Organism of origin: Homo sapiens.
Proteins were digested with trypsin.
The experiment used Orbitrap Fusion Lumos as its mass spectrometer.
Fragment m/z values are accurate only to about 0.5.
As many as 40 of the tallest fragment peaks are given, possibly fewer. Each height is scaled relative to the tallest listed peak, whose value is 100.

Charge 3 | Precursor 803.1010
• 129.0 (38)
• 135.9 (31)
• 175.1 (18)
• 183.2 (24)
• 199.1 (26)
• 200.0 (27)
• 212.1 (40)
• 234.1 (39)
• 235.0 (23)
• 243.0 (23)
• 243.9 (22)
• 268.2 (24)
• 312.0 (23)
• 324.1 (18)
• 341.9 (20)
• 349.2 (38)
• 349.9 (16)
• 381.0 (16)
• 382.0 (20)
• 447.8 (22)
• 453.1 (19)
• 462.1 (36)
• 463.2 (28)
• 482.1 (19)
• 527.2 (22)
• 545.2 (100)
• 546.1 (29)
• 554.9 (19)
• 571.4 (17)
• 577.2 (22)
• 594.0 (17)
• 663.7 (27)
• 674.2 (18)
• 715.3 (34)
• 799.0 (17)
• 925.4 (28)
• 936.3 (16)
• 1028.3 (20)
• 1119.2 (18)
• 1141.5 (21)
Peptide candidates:
1. VYKAPEEPNIQVNPLGIPVN[+0.9840]SK - 90%
PTMs: deamidation on N20
Theoretical neutral mass: 2406.2795 Da
Precursor error: +0.7 ppm
Share of listed intensity explained: 45%
From protein: Cell surface glycoprotein MUC18 (MCAM, P43121)
Protein positions: 132-153
Precursor neutral mass: 2406.281 Da
Residues whose order the peaks leave open: V1-A4, P5-N9, Q11-N13, P14-L15, G16-I17, P18-V19, S21-K22
Fragment assignments: {"129.0": "y1-H2O", "135.9": "Y immonium", "175.1": "y3^2+", "234.1": "y2", "349.2": "y3", "462.1": "b4", "527.2": "y5-H2O", "545.2": "y5", "546.1": "y5 isotope", "571.4": "b10^2+", "715.3": "y7", "925.4": "y9", "1028.3": "b9", "1141.5": "b10"}